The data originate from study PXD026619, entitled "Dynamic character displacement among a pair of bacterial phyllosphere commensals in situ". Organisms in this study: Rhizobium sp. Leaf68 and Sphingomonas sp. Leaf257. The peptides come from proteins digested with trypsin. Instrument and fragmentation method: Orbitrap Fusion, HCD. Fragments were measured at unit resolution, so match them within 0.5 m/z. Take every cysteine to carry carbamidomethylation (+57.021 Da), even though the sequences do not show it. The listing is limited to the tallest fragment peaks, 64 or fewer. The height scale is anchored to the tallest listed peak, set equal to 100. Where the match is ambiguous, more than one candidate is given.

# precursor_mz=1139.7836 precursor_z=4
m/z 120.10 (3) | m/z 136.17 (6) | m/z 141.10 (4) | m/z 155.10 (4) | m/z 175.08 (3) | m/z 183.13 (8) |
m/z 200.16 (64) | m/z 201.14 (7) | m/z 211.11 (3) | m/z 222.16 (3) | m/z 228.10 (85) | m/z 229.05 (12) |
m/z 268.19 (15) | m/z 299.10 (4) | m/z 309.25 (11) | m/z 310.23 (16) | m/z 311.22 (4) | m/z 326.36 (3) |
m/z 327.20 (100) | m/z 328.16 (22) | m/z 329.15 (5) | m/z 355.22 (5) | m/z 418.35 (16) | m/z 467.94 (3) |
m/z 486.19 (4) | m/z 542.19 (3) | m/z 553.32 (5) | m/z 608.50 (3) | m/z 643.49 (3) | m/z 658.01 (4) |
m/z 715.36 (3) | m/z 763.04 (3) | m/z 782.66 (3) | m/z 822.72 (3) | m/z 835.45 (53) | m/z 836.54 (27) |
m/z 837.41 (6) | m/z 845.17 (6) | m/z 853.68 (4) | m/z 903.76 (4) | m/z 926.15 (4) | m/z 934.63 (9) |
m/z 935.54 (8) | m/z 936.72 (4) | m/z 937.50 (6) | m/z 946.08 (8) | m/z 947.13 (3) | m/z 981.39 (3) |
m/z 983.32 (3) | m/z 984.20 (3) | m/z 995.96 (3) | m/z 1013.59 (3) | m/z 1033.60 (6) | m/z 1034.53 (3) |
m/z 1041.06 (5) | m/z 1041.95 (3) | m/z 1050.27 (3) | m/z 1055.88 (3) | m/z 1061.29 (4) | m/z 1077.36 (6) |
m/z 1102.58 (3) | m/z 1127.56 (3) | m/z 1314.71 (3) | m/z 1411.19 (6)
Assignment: NLVPEQMDRLTEDVGGYNNASTADDYTNYFEVVPANHLQR (fairly high, 90%)
Theoretical neutral mass: 4555.0986 Da; Precursor error: +1.5 ppm; Bonds covered: 8 of 39; Measured neutral mass: 4555.105 Da; Order not shown by the fragments: N1-L2, P4-A23, Y26-E31, P34-Q39
Explained peaks: 120.10 imm F, 136.17 imm Y, 175.08 y1, 200.16 a2, 211.11 b2-NH3, 228.10 b2, 268.19 y4-H2O^2 or b5-H2O^2, 309.25 b3-H2O, 310.23 b3-NH3, 327.20 b3, 418.35 y7^2, 467.94 y8^2, 835.45 y7, 836.54 y7+i, 926.15 y15^2, 934.63 y8, 1033.60 y9, 1034.53 y9+i, 1041.06 y17^2